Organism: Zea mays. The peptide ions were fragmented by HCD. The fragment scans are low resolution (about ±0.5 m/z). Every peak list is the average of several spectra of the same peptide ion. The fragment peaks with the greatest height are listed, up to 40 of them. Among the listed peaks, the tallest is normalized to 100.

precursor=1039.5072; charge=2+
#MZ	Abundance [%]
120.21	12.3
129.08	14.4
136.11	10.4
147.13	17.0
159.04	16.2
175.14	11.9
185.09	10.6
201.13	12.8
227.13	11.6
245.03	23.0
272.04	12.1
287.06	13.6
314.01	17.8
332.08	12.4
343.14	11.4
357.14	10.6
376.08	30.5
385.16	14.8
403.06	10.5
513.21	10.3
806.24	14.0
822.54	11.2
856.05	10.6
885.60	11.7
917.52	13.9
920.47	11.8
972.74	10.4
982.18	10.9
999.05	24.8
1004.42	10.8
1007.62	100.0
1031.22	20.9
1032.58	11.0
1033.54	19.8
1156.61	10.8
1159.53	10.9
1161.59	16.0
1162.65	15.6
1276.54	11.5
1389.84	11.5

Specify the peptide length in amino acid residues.
19 residues.

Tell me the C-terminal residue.
K, that is, lysine.

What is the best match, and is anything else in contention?
1. DESAQSAIDKLNGM(+15.99)LINDK [confident, 99%]

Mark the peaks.
129.08 -> y1-H2O | 147.13 -> y1 | 227.13 -> b2-H2O | 245.03 -> b2 | 314.01 -> b3-H2O | 332.08 -> b3 | 376.08 -> y3 | 385.16 -> b4-H2O | 403.06 -> b4 | 513.21 -> b5-H2O | 917.52 -> y17++ or b9 | 920.47 -> y8 | 982.18 -> y18++ | 1033.54 -> y9 | 1161.59 -> y10 | 1276.54 -> y11 | 1389.84 -> y12

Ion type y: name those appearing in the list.
y1, y3, y8, y9, y10, y11, y12 and y18.

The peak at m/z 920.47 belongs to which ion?
The annotation at m/z 920.47 is y8, which stands for the last 8 residues (NGMLINDK), charge 1+.

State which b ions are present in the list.
b2, b3 and b4.